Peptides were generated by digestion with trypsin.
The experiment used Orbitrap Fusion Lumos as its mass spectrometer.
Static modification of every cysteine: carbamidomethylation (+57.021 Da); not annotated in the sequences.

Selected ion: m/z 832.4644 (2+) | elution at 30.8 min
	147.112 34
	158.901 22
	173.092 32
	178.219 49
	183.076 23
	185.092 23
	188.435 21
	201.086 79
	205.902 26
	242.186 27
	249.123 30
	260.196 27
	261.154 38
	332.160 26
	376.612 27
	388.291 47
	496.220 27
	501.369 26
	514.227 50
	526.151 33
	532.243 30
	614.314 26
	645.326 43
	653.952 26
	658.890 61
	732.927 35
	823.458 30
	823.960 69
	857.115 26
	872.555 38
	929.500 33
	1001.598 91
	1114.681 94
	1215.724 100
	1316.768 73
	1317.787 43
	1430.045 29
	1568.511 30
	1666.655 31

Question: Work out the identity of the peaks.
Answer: y1 +K at 147.112; y2 +L at 260.196; y3 +K at 388.291; y4 +I at 501.369; y7 +NEK at 872.555; y8 +E at 1001.598; y9 +I at 1114.681; y10 +T at 1215.724; y11 +T at 1316.768; y11++ at 658.890; b2 +EA at 201.086; y2-H2O at 242.186; b2-H2O at 183.076; b5-H2O at 532.243; b6-H2O at 645.326; a2 at 173.092; precursor-H2O++ at 823.458; internal FT at 249.123

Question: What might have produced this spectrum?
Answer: EAFTTIENEKIKLK, probability 99%

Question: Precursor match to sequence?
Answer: The theoretical m/z is 832.4669, which gives an error of -3.0 ppm.

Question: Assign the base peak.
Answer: Identity of m/z 1215.724: y10 - the last 10 residues (TIENEKIKLK), charge 1+.

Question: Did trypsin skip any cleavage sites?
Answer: Yes, 2: after K10 and K12.